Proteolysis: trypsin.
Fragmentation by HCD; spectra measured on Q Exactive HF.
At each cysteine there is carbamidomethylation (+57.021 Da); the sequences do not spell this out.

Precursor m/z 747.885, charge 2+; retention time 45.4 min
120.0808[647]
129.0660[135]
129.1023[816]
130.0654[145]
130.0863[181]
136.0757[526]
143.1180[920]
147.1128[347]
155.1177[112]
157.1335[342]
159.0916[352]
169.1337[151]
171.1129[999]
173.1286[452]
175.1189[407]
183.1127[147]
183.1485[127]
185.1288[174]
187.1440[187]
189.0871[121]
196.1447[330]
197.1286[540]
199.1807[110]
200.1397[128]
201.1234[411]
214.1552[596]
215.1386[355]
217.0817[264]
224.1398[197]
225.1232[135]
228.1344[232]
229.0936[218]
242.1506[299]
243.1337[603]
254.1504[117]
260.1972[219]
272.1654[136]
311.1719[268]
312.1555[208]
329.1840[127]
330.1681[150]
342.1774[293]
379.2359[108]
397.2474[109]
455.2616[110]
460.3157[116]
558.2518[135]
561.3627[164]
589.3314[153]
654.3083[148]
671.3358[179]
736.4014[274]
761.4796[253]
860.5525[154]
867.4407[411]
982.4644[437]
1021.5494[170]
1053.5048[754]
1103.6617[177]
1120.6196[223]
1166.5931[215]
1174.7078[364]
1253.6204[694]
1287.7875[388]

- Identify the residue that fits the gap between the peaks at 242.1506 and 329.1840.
  That is a gap of 87.0334, so it matches serine (S) (residue mass 87.0320).

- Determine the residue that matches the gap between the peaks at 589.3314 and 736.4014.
  The peaks are 147.0700 apart, matching phenylalanine (F) with residue mass 147.0684.

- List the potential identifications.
  QLSIADMFAETIR
Assignment confidence: high

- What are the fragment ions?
  175.1189 is y1, 589.3314 is y5, 736.4014 is y6, 867.4407 is y7, 982.4644 is y8, 1053.5048 is y9, 1166.5931 is y10, 1253.6204 is y11, 242.1506 is b2, 329.1840 is b3, 224.1398 is b2-18, 225.1232 is b2-17, 311.1719 is b3-18, 312.1555 is b3-17, 214.1552 is a2, 120.0808 is imm F